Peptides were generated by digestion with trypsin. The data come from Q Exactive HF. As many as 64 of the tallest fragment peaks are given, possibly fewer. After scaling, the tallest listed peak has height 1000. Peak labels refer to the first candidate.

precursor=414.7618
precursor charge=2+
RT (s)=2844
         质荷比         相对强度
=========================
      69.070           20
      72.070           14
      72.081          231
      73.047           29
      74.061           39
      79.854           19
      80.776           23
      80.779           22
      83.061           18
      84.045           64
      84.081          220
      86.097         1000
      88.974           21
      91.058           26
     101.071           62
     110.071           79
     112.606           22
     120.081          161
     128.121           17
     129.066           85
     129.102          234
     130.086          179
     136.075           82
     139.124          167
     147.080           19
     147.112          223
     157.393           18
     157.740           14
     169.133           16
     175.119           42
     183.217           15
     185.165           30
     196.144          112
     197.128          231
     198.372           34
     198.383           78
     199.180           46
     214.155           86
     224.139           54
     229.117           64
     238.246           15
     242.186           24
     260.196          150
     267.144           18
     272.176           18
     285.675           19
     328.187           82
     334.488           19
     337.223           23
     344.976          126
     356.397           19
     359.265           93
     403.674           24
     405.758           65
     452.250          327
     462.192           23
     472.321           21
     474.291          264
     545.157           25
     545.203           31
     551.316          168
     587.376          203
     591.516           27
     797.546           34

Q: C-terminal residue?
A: That is lysine (K).

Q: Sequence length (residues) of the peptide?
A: Residues: 7.

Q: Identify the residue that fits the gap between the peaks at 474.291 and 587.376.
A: The step is 113.085; leucine or isoleucine (L/I) has residue mass 113.084 and matches it.

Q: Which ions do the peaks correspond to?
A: 72.081 (imm. V), 84.045 (imm. Q-17), 84.081 (imm. K-17), 86.097 (imm. L/I), 101.071 (a1), 129.102 (y1-18), 130.086 (y1-17), 147.112 (y1), 214.155 (a2), 224.139 (b2-18), 229.117 (int. ID), 242.186 (y2-18), 260.196 (y2), 285.675 (y5-17^2), 328.187 (int. IDV), 337.223 (b3-18), 359.265 (y3), 405.758 (precursor-18^2), 452.250 (b4-18), 474.291 (y4), 551.316 (b5-18), 587.376 (y5)

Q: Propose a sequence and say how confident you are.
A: QIIDVLK
Confidence in the match: firm
Not ruled out: -

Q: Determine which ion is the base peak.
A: You are looking at imm. L/I at m/z 86.097, which corresponds to the immonium ion of leucine or isoleucine.

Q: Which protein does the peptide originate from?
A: Prostamide/prostaglandin F synthase (A0A5K4EYR3), residues 197 to 203 (not unique: other genes encoding it, 1).

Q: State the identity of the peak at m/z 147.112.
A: m/z 147.112 is y1: the last residue (K), charge 1+.